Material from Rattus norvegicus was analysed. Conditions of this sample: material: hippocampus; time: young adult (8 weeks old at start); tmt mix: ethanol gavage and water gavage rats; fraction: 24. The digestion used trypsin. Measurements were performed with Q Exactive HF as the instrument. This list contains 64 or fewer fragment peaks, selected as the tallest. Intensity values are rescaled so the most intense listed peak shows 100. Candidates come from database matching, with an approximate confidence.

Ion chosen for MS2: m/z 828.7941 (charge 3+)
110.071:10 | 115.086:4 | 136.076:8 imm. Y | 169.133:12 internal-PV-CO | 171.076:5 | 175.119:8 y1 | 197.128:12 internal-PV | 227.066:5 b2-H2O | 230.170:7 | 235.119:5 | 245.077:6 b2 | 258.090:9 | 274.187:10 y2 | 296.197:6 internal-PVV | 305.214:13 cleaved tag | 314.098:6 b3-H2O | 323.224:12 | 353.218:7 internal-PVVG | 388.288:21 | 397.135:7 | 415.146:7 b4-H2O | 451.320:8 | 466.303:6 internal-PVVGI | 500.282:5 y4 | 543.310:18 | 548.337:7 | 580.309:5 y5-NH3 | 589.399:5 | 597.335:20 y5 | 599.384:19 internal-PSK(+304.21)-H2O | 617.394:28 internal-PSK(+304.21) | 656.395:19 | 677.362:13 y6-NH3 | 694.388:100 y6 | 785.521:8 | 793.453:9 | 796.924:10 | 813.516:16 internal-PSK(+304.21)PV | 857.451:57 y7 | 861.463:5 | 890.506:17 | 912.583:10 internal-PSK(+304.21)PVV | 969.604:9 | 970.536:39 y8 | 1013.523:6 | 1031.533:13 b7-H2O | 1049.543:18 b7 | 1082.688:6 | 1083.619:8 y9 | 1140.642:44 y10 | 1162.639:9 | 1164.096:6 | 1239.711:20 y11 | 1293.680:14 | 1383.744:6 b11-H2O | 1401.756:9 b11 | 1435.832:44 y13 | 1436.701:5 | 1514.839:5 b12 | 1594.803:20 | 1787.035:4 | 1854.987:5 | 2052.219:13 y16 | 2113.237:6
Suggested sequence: EDSTPSK(+304.21)PVVGIIYPPPEVR
Probability: 0.99
Elemental formula: C107[13C]7H183N25[15N]2O34
Calculated monoisotopic mass: 2483.3596 Da
Backbone bonds with an ion: 13 of 19
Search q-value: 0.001
Protein: Splicing factor 3A subunit 1 (Sf3a1, D3ZQM0)
Residues: 31-50
Taxon: Rattus norvegicus
Precursor neutral mass: 2483.360 Da
Order taken from the database: E1-D2, S3-T4, P5-K7, P8-V9, P17-E18